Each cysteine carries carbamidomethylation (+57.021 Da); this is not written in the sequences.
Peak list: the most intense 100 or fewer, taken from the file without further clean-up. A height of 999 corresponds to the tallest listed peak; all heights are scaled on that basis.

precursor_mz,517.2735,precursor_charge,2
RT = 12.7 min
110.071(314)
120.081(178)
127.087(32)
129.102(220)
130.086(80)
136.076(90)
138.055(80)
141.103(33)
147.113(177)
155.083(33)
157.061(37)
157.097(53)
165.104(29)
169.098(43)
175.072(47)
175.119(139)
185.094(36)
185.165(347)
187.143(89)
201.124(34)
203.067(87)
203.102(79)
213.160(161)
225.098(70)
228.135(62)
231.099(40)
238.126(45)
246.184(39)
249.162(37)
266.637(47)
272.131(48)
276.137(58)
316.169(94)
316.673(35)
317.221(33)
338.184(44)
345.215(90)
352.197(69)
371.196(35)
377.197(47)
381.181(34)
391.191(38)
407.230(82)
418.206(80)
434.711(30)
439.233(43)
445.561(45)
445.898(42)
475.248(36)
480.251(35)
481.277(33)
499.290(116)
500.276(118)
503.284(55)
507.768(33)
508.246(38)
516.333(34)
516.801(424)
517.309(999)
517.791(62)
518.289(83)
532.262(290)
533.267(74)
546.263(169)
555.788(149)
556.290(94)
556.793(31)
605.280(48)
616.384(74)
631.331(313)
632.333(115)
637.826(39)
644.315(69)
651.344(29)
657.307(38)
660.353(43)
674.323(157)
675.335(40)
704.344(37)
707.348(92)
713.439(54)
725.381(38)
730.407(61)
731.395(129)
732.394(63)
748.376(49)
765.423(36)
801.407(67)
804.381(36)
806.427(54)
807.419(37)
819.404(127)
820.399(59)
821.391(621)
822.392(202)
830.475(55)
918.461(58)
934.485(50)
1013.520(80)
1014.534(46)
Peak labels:
y1 +R 175.119
y4 +GGE 418.206
y5 +Q 546.263
y6 +Q 674.323
y7 +F 821.391
b2 +VI 213.160
a2 185.165
imm. F 120.081
y7+i 822.392
Candidate: VIFQQGGER
Confidence in the match: 99%
Modifications: none
Error: -2.7 ppm
Explained intensity: 21%
Neutral mass: 1032.532 Da
Order not fixed by the main ion series: V1-I2, G6-E8

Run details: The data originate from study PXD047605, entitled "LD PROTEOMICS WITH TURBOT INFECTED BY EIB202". The origin of the sample is Scophthalmus maximus. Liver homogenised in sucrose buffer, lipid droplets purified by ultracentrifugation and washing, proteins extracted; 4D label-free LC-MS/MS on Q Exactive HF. Conditions of this sample: material: liver lipid droplets; time: 48 hours post-injection; treatment: PBS injection (control). Digestion was done with trypsin. These are HCD spectra acquired on Q Exactive HF.